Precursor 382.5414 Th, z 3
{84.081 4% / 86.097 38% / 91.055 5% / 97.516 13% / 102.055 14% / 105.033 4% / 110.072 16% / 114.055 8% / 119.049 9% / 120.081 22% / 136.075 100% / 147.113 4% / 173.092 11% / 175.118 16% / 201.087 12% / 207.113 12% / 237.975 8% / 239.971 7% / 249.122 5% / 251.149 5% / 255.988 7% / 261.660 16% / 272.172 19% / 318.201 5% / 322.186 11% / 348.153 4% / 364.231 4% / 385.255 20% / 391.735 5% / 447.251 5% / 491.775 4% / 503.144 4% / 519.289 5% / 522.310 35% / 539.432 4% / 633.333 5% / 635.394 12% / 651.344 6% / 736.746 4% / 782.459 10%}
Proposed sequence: YAEFLHLPR
Probability correct: 0.99
Modified residues: none
Monoisotopic mass: 1144.6029 Da
Mass error: -0.5 ppm
Bonds covered: 7 of 8
Measured neutral mass: 1144.602 Da
Order not fixed by the main ion series: A2-E3
Ion assignments:
m/z 86.10: imm(L/I)
m/z 102.06: imm(E)
m/z 110.07: imm(H)
m/z 120.08: imm(F)
m/z 136.08: imm(Y)
m/z 173.09: internal-AE-CO
m/z 175.12: y(1)
m/z 201.09: internal-AE
m/z 207.11: a(2)
m/z 251.15: internal-LH
m/z 261.66: y(4) 2+
m/z 272.17: y(2)
m/z 318.20: y(5) 2+
m/z 348.15: internal-AEF
m/z 364.23: internal-LHL
m/z 385.26: y(3)
m/z 391.74: y(6) 2+
m/z 447.25: y(7)-H2O 2+
m/z 491.78: y(8) 2+
m/z 522.31: y(4)
m/z 635.39: y(5)
m/z 782.46: y(6)

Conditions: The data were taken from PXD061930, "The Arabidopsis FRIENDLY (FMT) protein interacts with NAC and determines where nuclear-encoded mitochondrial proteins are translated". The analysed material came from Arabidopsis thaliana. The study asks which proteins are near the Arabidopsis FRIENDLY (FMT) protein during translation, using TurboID proximity labelling. Seedlings expressing Turbo-FMT or the Turbo-YFP control were labelled with biotin, with or without prior cycloheximide to block translation. Biotinylated proteins were purified and identified by LC-MS/MS. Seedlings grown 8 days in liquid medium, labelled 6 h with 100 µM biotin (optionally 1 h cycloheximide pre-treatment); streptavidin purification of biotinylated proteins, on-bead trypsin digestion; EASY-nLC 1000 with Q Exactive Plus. Sample details: material: seedlings; time: 8 days growth, 6 h biotin labelling; medium: liquid medium; extract: streptavidin-purified biotinylated proteins, on-bead trypsin digest. Protease for the digest: trypsin. Run on Q Exactive Plus.